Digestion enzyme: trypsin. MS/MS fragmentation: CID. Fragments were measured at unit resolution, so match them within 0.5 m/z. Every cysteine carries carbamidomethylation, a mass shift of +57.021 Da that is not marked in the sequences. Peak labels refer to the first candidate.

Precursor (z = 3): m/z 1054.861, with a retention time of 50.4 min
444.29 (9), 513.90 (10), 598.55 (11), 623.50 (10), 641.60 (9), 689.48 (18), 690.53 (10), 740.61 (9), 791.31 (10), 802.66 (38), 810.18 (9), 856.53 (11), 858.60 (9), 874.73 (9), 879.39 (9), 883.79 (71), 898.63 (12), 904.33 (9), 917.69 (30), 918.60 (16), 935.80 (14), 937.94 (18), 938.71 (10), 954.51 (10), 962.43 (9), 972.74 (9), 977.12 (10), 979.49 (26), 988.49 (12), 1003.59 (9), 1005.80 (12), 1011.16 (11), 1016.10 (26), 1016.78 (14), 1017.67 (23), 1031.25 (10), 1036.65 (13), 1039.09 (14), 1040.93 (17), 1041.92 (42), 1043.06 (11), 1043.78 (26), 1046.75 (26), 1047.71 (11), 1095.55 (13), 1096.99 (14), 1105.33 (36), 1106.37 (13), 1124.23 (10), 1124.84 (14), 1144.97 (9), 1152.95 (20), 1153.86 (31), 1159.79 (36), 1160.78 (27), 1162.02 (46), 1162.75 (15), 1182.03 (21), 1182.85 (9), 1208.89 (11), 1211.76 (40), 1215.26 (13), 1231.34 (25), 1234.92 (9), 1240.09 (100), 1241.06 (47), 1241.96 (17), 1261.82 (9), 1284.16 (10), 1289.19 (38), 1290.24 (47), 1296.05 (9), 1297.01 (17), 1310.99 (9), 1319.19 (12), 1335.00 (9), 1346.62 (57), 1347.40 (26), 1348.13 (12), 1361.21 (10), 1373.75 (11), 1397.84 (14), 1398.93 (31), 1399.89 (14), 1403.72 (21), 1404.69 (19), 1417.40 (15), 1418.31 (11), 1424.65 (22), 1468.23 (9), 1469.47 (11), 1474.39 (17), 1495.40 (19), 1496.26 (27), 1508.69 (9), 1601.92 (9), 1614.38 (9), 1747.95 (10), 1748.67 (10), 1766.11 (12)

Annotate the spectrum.
689.48 = y5 | 802.66 = y6 | 917.69 = y7 | 1046.75 = y8 | 1159.79 = y9 | 810.18 = y13^2 | 1766.11 = y14 | 883.79 = y14^2 | 1005.80 = y16^2 | 1105.33 = y18^2 | 1162.02 = y19^2 | 1240.09 = y21^2 | 1289.19 = y22^2 | 1346.62 = y23^2 | 1153.86 = b11 | 1397.84 = b13 | 1398.93 = y11-H2O | 1417.40 = b25-H2O^2 | 690.53 = y5 13C | 918.60 = y7 13C | 1047.71 = y8 13C | 1160.78 = y9 13C

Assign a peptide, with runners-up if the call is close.
LNMLNVGVIKAEDFSDEKIEDLTYLHR
Reliability: 0.99

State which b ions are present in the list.
b11 and b13.

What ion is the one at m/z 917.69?
m/z 917.69 is identified as y7, representing the last 7 residues (DLTYLHR), charge 1+.